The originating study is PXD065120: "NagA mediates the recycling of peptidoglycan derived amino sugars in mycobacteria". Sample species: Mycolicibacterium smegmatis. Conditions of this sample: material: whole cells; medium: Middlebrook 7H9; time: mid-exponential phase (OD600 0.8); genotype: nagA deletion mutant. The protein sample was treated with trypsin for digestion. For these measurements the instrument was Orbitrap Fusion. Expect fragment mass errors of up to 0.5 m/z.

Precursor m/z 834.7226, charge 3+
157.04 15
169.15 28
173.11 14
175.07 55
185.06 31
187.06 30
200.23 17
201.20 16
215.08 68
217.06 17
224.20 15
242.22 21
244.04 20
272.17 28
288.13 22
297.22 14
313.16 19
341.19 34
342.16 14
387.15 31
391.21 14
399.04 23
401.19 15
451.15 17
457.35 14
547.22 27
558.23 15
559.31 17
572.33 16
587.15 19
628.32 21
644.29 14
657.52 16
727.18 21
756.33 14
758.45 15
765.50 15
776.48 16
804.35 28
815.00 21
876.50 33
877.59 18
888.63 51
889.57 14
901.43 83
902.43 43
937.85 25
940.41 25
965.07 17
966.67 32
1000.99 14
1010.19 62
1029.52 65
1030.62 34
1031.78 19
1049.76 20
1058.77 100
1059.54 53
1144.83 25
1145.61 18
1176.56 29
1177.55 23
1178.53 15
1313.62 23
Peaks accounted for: y1 +R = 175.07, y5 = 547.22, y8 +GAE = 804.35, y9 +P = 901.43, y11 +GA = 1029.52, y12 +F = 1176.56, y13 +H = 1313.62, y13^2 = 657.52, y15^2 +TD = 765.50, y16^2 +V = 815.00, y17^2 +F = 888.63, y18^2 +V = 937.85, y19^2 +G = 966.67, y20^2 +S = 1010.19, y21^2 +P = 1058.77, y23^2 +GD = 1144.83, b2 +VD = 215.08, b3 +G = 272.17, b4 +D = 387.15, b7 +PSG = 628.32, b8 +V = 727.18, y20-H2O^2 = 1000.99, a2 = 187.06, a3 = 244.04, y9 iso1 = 902.43, y11 iso1 = 1030.62, y12 iso1 = 1177.55
Candidate peptides: {"VDGDPSGVFVTDHFGAPGAETGVDR": "99%"}
Elemental formula: C108H160N30O39 | Monoisotopic mass: 2501.1459 Da | Cleavages seen: 16 of 24 | Source protein: asparagine synthase (glutamine-hydrolyzing) (MSMEI_2532, I7FBU9) | Protein positions: 423-447 | Order taken from the database: V1-D2, T11-D12, G15-A16, G18-E20, T21-D24